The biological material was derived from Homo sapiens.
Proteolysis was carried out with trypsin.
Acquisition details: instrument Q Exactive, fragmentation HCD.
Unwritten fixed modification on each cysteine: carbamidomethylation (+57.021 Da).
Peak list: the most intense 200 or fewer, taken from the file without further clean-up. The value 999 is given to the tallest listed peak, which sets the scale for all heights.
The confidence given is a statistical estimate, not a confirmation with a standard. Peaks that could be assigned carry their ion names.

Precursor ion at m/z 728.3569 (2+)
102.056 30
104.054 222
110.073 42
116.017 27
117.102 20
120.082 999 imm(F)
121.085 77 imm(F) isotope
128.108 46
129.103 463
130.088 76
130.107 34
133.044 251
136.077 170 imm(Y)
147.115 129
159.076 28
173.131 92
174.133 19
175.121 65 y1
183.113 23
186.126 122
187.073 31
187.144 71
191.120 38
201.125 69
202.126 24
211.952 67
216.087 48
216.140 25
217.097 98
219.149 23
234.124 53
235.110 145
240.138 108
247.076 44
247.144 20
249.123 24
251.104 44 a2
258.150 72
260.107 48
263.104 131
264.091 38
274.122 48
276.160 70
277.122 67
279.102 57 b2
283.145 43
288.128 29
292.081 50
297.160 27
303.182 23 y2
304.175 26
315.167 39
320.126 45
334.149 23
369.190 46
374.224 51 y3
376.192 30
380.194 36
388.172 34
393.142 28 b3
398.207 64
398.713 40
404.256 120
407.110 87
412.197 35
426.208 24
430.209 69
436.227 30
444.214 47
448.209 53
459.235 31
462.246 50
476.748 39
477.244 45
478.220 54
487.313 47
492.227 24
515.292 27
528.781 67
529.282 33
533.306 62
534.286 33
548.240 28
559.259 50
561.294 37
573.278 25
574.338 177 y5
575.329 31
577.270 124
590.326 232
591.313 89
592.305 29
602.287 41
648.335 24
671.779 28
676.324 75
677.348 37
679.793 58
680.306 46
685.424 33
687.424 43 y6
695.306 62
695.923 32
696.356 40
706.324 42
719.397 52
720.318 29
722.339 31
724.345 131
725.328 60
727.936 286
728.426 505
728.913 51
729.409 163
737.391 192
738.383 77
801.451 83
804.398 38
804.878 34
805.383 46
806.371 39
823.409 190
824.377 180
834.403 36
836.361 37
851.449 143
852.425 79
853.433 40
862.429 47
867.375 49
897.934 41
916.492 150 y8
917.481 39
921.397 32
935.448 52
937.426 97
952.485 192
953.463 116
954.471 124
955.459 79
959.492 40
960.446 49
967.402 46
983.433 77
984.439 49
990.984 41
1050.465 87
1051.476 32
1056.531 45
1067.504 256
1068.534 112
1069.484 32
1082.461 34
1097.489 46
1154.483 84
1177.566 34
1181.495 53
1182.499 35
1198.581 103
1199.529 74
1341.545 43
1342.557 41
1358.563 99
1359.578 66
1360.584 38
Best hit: YDNFDNISLAQR
How sure: good, 85%
Chemical formula: C63H94N18O22
Theoretical neutral mass: 1454.6790 Da
Error: +13.9 ppm
Bonds covered: 8 of 11
Cleavage: one end was not made by the enzyme
Residues whose order the peaks leave open: Y1-D2, D5-N6, S8-L9